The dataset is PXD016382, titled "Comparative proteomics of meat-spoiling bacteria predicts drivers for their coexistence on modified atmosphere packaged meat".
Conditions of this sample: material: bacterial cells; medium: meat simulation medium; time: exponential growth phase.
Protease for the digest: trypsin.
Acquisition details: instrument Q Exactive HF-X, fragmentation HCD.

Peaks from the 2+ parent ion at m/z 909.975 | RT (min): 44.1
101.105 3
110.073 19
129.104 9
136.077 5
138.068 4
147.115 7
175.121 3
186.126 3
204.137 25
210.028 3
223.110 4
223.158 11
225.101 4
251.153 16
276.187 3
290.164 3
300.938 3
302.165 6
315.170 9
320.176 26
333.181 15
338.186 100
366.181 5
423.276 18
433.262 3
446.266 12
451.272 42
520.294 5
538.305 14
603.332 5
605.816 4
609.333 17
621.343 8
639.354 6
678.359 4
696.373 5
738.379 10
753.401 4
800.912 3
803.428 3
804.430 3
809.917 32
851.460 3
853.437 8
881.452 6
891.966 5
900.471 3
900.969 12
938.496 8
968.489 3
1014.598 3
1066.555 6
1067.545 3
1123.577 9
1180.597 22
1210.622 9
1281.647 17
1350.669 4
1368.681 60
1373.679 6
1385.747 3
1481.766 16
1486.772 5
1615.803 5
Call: LSHISTGGGASLEYLEGK (very strong)
Modifications: none
Formula: C79H127N21O28
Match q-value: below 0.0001
Stretches of unproven order: G9-A10
Assigned peaks:
101.105 3 n/a
110.073 19 immonium H
129.104 9 y1-H2O
136.077 5 immonium Y
138.068 4 n/a
147.115 7 y1
175.121 3 n/a
186.126 3 y2-H2O
204.137 25 y2
210.028 3 n/a
223.110 4 n/a
223.158 11 internal HI-CO
225.101 4 internal SH
251.153 16 internal HI
276.187 3 n/a
290.164 3 n/a
300.938 3 n/a
302.165 6 n/a
315.170 9 y3-H2O
320.176 26 b3-H2O
333.181 15 y3
338.186 100 b3
366.181 5 n/a
423.276 18 a4
433.262 3 b4-H2O
446.266 12 y4
451.272 42 b4
520.294 5 b5-H2O
538.305 14 b5
603.332 5 n/a
605.816 4 b13^2
609.333 17 y5
621.343 8 b6-H2O
639.354 6 b6
678.359 4 b7-H2O
696.373 5 b7
738.379 10 y6
753.401 4 b8
800.912 3 y16-H2O^2
803.428 3 n/a
804.430 3 n/a
809.917 32 y16^2
851.460 3 y7
853.437 8 y17^2
881.452 6 b10
891.966 5 n/a
900.471 3 n/a
900.969 12 precursor-H2O^2
938.496 8 y8
968.489 3 b11
1014.598 3 n/a
1066.555 6 y10
1067.545 3 n/a
1123.577 9 y11
1180.597 22 y12
1210.622 9 b13
1281.647 17 y13
1350.669 4 y14-H2O
1368.681 60 y14
1373.679 6 b14
1385.747 3 n/a
1481.766 16 y15
1486.772 5 b15
1615.803 5 b16